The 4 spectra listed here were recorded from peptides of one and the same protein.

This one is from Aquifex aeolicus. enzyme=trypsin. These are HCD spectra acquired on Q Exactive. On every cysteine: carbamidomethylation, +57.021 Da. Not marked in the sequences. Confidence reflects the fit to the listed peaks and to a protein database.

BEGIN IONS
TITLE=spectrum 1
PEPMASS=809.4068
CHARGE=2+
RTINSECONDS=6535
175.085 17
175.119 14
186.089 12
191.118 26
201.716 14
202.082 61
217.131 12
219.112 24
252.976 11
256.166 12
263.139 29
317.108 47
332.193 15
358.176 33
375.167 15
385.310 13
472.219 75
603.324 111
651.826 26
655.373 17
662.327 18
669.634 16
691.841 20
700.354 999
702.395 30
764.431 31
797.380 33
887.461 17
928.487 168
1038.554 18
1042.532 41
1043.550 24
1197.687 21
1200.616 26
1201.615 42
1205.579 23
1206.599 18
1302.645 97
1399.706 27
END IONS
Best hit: AFPPYNPEVPPAYR
Assignment confidence: secure
Identified fragments: y(1) 175.12 | a(2) 191.12 | b(2) 219.11 | int. PPY 358.18 | int. PYN 375.17 | int. PPYN 472.22 | y(5) 603.32 | y(11)++ 651.83 | y(12)-NH3++ 691.84 | y(12)++ 700.35 | y(6) 702.40 | y(8) 928.49 | y(9) 1042.53 | y(11) 1302.65 | y(12) 1399.71

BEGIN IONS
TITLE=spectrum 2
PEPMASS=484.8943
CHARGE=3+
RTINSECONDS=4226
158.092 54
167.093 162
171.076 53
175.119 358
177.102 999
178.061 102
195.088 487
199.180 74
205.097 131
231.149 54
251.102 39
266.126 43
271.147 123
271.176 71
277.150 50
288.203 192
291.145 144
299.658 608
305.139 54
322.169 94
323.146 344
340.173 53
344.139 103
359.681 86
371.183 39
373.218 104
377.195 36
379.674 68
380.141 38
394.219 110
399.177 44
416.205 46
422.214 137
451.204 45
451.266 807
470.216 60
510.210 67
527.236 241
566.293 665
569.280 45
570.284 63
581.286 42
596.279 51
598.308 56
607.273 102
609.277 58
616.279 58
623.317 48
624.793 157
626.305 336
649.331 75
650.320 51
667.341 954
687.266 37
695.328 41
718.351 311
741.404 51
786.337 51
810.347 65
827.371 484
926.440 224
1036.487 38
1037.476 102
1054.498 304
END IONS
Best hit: GFGHQVCTDYLR
Assignment confidence: secure
Identified fragments: y(1)-NH3 158.09 | int. GH-CO 167.09 | y(1) 175.12 | a(2) 177.10 | int. GH 195.09 | b(2) 205.10 | int. HQ 266.13 | y(2)-NH3 271.18 | y(2) 288.20 | b(6)-NH3++ 305.14 | int. GHQ 323.15 | a(4) 371.18 | b(4) 399.18 | int. GHQV 422.21 | y(3) 451.27 | int. FGHQ 470.22 | b(5)-NH3 510.21 | b(5) 527.24 | y(4) 566.29 | y(9)++ 596.28 | a(6) 598.31 | b(6)-NH3 609.28 | y(10)-NH3++ 616.28 | y(10)++ 624.79 | b(6) 626.31 | y(5)-H2O 649.33 | y(5)-NH3 650.32 | y(5) 667.34 | b(7) 786.34 | y(6)-NH3 810.35 | y(6) 827.37 | y(7) 926.44 | y(8)-H2O 1036.49 | y(8)-NH3 1037.48 | y(8) 1054.50

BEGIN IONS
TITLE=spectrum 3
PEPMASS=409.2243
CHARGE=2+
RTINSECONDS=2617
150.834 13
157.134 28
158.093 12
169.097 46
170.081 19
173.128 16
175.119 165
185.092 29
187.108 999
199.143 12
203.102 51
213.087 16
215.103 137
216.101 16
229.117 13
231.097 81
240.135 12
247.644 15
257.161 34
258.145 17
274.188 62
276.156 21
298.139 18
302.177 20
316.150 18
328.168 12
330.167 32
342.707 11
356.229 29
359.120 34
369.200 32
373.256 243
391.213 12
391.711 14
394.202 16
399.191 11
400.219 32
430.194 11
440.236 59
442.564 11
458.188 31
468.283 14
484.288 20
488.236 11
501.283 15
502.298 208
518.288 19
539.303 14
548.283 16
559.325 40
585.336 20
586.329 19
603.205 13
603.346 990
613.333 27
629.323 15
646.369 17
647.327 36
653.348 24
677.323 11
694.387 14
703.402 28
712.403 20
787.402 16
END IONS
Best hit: DVTEVVR
Assignment confidence: secure
Identified fragments: y(1)-NH3 158.09 | y(1) 175.12 | a(2) 187.11 | int. VV 199.14 | int. TE-CO 203.10 | int. TE-H2O 213.09 | b(2) 215.10 | int. EV 229.12 | int. TE 231.10 | y(2)-NH3 257.16 | y(2) 274.19 | b(3)-H2O 298.14 | y(5)++ 302.18 | b(3) 316.15 | int. VTE 330.17 | y(6)-H2O++ 342.71 | y(3)-NH3 356.23 | y(3) 373.26 | parent-H2O++ 400.22 | y(4)-H2O 484.29 | y(4) 502.30 | y(5)-H2O 585.34 | y(5) 603.35

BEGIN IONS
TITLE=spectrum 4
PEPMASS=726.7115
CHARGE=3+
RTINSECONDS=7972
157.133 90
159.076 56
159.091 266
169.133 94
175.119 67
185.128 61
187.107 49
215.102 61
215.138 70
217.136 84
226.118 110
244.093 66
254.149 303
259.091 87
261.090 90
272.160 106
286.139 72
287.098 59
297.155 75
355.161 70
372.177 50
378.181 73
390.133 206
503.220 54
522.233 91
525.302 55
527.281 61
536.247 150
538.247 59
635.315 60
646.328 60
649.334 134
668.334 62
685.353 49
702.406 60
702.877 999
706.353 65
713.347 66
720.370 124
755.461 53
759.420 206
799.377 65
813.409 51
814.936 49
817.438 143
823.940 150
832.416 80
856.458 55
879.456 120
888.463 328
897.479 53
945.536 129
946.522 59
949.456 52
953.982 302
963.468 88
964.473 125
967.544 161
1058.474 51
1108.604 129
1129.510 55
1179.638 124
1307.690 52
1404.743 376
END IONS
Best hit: GTIMEEIPQAYKDVTEVVR
Assignment confidence: secure
Identified fragments: b(2) 159.08 | y(1) 175.12 | int. DV-CO 187.11 | int. DV 215.10 | int. TI 215.14 | int. PQ 226.12 | b(3)-H2O 254.15 | int. EE 259.09 | int. ME 261.09 | b(3) 272.16 | int. PQA 297.16 | int. EEI 372.18 | int. MEE 390.13 | int. IMEE 503.22 | y(6) 702.41 | y(12)++ 702.88 | y(13)++ 759.42 | y(14)-H2O++ 814.94 | y(7) 817.44 | y(14)++ 823.94 | y(15)-H2O++ 879.46 | y(15)++ 888.46 | y(8) 945.54 | y(16)++ 953.98 | y(9) 1108.60 | y(10) 1179.64 | y(11) 1307.69 | y(12) 1404.74

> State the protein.
tRNA-splicing ligase RtcB (rtcB, O66450).

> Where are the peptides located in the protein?
GFGHQVCTDYLR (241-252), AFPPYNPEVPPAYR (357-370), GTIMEEIPQAYKDVTEVVR (440-458), DVTEVVR (452-458).

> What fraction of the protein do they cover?
Sequence coverage: 45/480 residues, 9%.